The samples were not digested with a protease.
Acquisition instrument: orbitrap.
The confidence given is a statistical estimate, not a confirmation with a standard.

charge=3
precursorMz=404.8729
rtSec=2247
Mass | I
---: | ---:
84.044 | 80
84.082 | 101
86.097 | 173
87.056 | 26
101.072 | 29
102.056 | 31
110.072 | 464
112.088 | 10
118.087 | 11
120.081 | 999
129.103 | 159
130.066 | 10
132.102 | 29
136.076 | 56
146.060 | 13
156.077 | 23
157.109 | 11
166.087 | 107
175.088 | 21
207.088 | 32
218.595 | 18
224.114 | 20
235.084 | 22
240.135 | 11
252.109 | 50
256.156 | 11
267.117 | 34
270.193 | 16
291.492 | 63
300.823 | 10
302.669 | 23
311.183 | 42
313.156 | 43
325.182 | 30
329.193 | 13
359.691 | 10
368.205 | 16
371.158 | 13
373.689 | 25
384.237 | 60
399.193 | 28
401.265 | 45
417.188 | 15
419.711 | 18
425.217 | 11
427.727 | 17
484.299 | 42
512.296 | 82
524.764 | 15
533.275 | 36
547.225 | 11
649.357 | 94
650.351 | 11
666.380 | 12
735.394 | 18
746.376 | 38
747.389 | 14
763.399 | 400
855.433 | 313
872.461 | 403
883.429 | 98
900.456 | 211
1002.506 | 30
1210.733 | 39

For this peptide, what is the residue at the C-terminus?
F, that is, phenylalanine.

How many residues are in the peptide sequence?
The peptide is 9 residues long.

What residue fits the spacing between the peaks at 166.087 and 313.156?
Gap of 147.069 observed, consistent with residue mass 147.068 for phenylalanine (F).

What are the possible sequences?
{"RLNQHNHFF": "99%"}

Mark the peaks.
84.044: Imm-Q-17
86.097: Imm-L/I
87.056: Imm-N
101.072: Imm-Q
110.072: Imm-H
112.088: Imm-R-17
120.081: Imm-F
166.087: y1
224.114: internal HN-28
252.109: internal HN
270.193: b2
313.156: y2
325.182: b5^2
373.689: b6-17^2
384.237: b3
484.299: a4
512.296: b4
649.357: b5
746.376: b6-17
763.399: b6
872.461: a7
883.429: b7-17
900.456: b7

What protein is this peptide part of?
E3 ubiquitin-protein ligase AMFR (AMFR, Q9UKV5), residues 414 to 422.

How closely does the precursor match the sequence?
Since the calculated m/z is 404.8722, the error works out to +1.7 ppm.

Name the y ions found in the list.
y1 and y2.